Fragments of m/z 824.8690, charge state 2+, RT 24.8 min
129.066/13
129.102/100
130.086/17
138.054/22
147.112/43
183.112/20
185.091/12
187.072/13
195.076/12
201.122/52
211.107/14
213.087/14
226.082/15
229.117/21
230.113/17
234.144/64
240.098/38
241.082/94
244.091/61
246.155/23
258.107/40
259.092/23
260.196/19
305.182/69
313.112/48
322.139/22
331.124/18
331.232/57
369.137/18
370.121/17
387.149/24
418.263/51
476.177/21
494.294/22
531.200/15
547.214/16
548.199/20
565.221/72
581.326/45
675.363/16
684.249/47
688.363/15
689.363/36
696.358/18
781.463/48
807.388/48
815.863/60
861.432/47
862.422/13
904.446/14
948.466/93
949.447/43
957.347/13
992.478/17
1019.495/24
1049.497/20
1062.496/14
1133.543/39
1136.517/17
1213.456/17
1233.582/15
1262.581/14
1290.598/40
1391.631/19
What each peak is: 147.112 y1 +K, 234.144 y2 +S, 305.182 y3 +A, 418.263 y4 +L, 675.363 y6 +QE, 861.432 y8 +GE, 948.466 y9 +S, 1019.495 y10 +A, 1133.543 y11 +N, 1262.581 y12 +E, 1391.631 y13 +E, 258.107 b2 +QE, 387.149 b3 +E, 129.102 y1-H2O, 130.086 y1-NH3, 240.098 b2-H2O, 241.082 b2-NH3, 369.137 b3-H2O, 370.121 b3-NH3, 684.249 b6-NH3, 957.347 b9-NH3, 1213.456 b11-H2O, 230.113 a2, 815.863 prec-H2O++, 187.072 int(GE), 226.082 int(EN-H2O), 244.091 int(EN), 259.092 int(EE)
Putative IDs:
1) QEEENASGEQELASK [near certain, 99%]
Monoisotopic mass: 1647.7224 Da
Error: +0.6 ppm
Share of listed intensity explained: 54%
Measured neutral mass: 1647.723 Da

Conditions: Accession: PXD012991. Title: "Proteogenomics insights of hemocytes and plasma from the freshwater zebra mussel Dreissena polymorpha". The sample material stems from Dreissena polymorpha. The proteins had been digested by trypsin. The mass spectrometer used for acquisition was Q Exactive.